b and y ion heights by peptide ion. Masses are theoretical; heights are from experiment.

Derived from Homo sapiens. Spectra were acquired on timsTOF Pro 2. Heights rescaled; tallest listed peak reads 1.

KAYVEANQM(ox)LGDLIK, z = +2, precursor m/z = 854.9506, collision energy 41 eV
260.197|0.246 y2+
363.203|0.334 b3+
373.281|0.572 y3+
462.271|1.000 b4+
488.308|0.473 y4+
545.329|0.218 y5+
591.314|0.535 b5+
658.413|0.259 y6+
662.351|0.471 b6+
776.394|0.158 b7+
805.449|0.422 y7+
904.452|0.268 b8+
933.507|0.143 y8+
1047.550|0.075 y9+
1051.488|0.208 b9+
1118.587|0.163 y10+
1164.572|0.221 b10+
1247.630|0.201 y11+
1336.620|0.227 b12+
1346.698|0.206 y12+
1509.762|0.212 y13+

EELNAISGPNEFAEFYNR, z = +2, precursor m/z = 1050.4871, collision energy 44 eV
452.225|0.561 y3+
486.219|0.939 b4+
557.257|0.983 b5+
599.294|0.944 y4+
670.341|0.794 b6+
728.336|0.122 y5+
757.373|0.806 b7+
799.373|1.000 y6+
946.442|0.228 y7+
1154.532|0.422 b11+
1189.527|0.306 y9+
1286.580|0.283 y10+
1343.601|0.711 y11+
1501.681|0.433 b14+
1614.755|0.300 y14+

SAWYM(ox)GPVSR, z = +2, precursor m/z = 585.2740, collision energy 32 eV
262.151|0.718 y2+
345.156|0.748 b3+
458.272|0.705 y4+
508.219|0.342 b4+
515.294|0.692 y5+
655.254|1.000 b5+
662.329|0.504 y6+
825.392|0.654 y7+
908.397|0.415 b8+
1011.472|0.423 y8+

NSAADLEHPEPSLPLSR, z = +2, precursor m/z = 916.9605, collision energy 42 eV
472.288|1.000 y4+
572.267|0.626 b6+
701.310|0.759 b7+
769.457|0.614 y7+
838.369|0.430 b8+
995.552|0.677 y9+
1132.611|0.886 y10+

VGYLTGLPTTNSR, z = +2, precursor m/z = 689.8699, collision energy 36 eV
320.160|0.283 b3+
376.194|0.070 y3+
433.245|0.091 b4+
477.242|0.162 y4+
534.292|0.153 b5+
578.289|0.099 y5+
591.314|0.119 b6+
675.342|1.000 y6+
704.398|0.148 b7+
788.426|0.133 y7+
845.448|0.421 y8+
902.498|0.124 b9+
946.495|0.219 y9+
1059.579|0.164 y10+
1204.621|0.084 b12+
1279.664|0.155 y12+

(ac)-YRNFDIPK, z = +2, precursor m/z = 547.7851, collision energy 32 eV
244.166|0.977 y2+
357.250|0.845 y3+
362.182|0.914 b2+
619.345|0.741 y5+
623.294|0.793 b4+
738.321|0.598 b5+
851.405|1.000 b6+
948.457|0.460 b7+

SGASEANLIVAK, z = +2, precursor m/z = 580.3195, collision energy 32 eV
218.150|0.375 y2+
303.130|0.238 b4+
317.218|0.757 y3+
430.302|0.575 y4+
432.173|0.261 b5+
503.210|0.073 b6+
543.386|0.795 y5+
657.429|0.223 y6+
728.466|0.633 y7+
730.337|0.270 b8+
843.421|0.402 b9+
857.509|1.000 y8+
942.489|0.152 b10+
944.541|0.736 y9+
1013.526|0.349 b11+
1015.578|0.393 y10+
1072.600|0.287 y11+

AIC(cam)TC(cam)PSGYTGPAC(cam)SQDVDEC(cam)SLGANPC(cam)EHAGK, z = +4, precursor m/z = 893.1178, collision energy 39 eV
345.159|0.454 b3+
399.682|0.825 y7++
412.230|0.743 y4+
456.703|0.907 y8++
606.237|0.645 b5+
620.791|0.749 y12++
765.327|0.814 y14++
790.322|0.918 b7+
798.356|0.623 y7+
847.344|0.552 b8+
912.399|0.415 y8+
929.888|0.694 y17++
993.918|0.940 y18++
1010.407|0.776 b9+
1037.434|1.000 y19++
1040.458|0.541 y10+
1111.455|0.115 b10+
1117.449|0.853 y20++
1168.476|0.377 b11+
1201.494|0.481 y22++
1230.005|0.508 y23++
1280.528|0.323 y24++
1336.566|0.606 b13+

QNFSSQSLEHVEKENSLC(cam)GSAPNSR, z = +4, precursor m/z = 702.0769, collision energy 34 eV
473.247|0.575 y4+
481.230|0.610 y9++
544.284|0.475 y5+
631.316|0.637 y6+
688.337|1.000 y7+
774.857|0.614 y14++
824.391|0.563 y15++
848.368|0.525 y8+
892.921|0.595 y16++
957.442|0.680 y17++
961.452|0.274 y9+
1048.484|0.235 y10+